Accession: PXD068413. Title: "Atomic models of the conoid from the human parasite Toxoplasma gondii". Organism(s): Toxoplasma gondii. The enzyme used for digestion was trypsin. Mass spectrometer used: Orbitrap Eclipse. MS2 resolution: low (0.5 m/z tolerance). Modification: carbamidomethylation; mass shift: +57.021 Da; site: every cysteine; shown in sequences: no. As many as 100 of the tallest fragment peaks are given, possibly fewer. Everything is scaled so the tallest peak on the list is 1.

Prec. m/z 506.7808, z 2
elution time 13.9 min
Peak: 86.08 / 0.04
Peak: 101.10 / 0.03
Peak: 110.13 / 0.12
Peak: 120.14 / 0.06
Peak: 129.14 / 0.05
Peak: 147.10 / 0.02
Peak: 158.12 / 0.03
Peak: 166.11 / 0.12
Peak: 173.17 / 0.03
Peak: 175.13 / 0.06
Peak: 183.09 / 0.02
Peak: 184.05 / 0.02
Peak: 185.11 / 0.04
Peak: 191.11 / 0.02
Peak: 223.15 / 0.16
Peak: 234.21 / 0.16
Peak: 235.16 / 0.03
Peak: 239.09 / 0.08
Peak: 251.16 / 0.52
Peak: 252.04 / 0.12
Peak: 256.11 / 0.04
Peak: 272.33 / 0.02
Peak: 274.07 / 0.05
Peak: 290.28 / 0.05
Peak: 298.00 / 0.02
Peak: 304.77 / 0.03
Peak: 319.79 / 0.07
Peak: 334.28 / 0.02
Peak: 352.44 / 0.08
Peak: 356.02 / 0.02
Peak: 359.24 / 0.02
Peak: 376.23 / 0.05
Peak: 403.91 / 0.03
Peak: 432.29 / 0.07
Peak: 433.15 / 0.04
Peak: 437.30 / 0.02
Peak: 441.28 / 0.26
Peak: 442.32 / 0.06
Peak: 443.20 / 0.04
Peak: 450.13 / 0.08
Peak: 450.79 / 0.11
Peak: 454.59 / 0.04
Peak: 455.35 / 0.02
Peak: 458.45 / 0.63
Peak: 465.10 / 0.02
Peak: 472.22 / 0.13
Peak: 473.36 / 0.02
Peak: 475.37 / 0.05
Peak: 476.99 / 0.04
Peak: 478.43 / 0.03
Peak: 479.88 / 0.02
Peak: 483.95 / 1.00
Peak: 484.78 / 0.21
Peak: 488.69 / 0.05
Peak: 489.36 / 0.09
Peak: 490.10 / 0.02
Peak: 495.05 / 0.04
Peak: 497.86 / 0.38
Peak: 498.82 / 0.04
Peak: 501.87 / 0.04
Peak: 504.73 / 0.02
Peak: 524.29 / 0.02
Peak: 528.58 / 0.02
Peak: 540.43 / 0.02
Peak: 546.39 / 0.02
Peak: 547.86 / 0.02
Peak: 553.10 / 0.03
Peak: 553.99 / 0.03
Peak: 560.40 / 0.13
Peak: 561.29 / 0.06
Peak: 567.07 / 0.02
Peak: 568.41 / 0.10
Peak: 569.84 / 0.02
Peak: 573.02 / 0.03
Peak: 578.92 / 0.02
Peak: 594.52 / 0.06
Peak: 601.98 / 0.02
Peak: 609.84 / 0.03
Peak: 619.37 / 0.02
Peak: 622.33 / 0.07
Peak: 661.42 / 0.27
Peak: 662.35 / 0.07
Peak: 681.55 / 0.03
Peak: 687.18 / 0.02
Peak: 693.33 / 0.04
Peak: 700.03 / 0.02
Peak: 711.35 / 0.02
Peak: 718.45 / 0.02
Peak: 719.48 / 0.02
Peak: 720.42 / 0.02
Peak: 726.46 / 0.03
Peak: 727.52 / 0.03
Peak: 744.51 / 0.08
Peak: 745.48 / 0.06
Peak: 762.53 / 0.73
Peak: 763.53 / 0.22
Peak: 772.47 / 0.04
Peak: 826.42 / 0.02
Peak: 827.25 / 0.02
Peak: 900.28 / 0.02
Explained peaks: y1 +R (175.13), y4 +GSG (376.23), y5 +I (489.36), y6 +A (560.40), y7 +T (661.42), y8 +T (762.53), b2 +LH (251.16), b3 +T (352.44), b5 +TA (524.29), y1-NH3 (158.12), y4-NH3 (359.24), y5-NH3 (472.22), y8-H2O (744.51), y9-H2O 2+ (441.28), b2-NH3 (234.21), b3-H2O (334.28), b6-H2O (619.37), a2 (223.15), precursor-H2O 2+ (497.86), imm H (110.13), y5-NH3 isotope (473.36), y6 isotope (561.29), y7 isotope (662.35), y8 isotope (763.53)
Proposed sequence: LHTTAIGSGR
Assignment confidence: 99%
Mods: none
Chemical formula: C42H73N15O14
Precursor mass error: +0.9 ppm
Intensity explained: 45%
Cleavages seen: 6 of 9
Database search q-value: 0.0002
Source protein: Glutathione s-transferase, n-terminal domain containing protein (TGME49_306030, A0A125YIG5)
Protein positions: 247-256
Species: Toxoplasma gondii
Residues whose order the peaks leave open: L1-H2, G7-G9